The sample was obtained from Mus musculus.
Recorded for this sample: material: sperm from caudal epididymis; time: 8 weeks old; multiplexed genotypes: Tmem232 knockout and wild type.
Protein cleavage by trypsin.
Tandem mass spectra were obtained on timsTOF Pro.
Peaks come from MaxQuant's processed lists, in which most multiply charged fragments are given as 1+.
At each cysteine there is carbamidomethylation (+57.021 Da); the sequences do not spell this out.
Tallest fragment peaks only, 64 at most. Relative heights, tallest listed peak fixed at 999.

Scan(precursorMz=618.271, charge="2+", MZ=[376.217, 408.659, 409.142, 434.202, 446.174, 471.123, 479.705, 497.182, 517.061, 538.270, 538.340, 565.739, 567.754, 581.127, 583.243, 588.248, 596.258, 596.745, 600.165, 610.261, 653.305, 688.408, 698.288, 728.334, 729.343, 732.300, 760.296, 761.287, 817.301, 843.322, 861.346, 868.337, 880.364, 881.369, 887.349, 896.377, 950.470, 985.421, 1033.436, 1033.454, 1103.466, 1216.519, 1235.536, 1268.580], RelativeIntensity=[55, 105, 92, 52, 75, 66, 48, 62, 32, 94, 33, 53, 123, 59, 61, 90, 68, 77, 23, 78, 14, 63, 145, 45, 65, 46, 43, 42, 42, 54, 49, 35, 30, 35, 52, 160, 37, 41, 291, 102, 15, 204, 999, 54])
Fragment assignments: 538.27 -> y4 | 653.31 -> y5 | 896.38 -> y7 | 1033.44 -> y8 | 567.75 -> y9 2+ | 583.24 -> b5 | 698.29 -> b6 | 861.35 -> b7 | 479.71 -> b8 2+ | 843.32 -> b7-H2O
Top hit: TTHQDDYPMK
Estimated probability: 99%
Mods: none; Share of listed intensity explained: 26%; Cleavages seen: 7 of 9; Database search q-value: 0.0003; Species: Mus musculus; Precursor neutral mass: 1234.527 Da